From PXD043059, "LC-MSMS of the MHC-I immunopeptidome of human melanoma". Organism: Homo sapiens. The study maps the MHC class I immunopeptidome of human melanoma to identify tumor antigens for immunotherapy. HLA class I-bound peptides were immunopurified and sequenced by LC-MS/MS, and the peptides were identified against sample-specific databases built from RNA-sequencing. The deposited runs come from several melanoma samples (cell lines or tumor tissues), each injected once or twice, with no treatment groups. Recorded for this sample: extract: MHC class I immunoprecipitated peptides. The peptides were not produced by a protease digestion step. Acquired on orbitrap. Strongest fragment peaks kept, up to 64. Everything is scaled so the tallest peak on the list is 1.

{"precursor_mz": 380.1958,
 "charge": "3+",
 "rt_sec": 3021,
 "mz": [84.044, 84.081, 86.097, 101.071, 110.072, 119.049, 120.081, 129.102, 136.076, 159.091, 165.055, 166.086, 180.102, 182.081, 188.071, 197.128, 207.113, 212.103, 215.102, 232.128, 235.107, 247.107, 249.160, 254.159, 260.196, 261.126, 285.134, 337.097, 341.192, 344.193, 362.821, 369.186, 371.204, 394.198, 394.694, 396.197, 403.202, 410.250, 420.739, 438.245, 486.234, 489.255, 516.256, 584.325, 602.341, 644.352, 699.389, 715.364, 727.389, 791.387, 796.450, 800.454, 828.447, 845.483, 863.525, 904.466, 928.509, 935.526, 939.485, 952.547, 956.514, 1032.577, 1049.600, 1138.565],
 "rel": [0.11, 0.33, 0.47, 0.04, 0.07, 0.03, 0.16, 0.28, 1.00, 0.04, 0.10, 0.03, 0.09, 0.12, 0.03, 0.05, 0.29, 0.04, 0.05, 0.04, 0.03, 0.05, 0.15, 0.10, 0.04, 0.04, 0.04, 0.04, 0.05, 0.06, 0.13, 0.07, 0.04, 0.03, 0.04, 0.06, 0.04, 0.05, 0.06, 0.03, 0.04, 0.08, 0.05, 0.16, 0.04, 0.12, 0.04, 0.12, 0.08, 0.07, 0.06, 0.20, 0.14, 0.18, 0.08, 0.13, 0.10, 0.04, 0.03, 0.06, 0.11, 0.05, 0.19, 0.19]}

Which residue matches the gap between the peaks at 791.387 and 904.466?
Observed difference: 113.079. Matching residue: leucine or isoleucine (L/I). Residue mass: 113.084.

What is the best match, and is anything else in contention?
AYLM(ox)KFHNV
Confidence: confident, 99%
Other candidates: none in contention

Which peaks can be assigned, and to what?
136.076 imm Y; 86.097 imm L/I; 84.081 imm K-17; 207.113 a2; 1138.565 parent; 120.081 imm F; 904.466 y7; 644.352 y5; 727.389 y6-64; 791.387 y6; 369.186 y3; 110.072 imm H; 396.197 y6^2; 516.256 y4; 215.102 y2-17; 232.128 y2; 235.107 b2

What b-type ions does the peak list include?
b2.

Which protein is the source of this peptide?
Dual specificity protein phosphatase 14 (DUSP14, O95147), residues 124 to 132.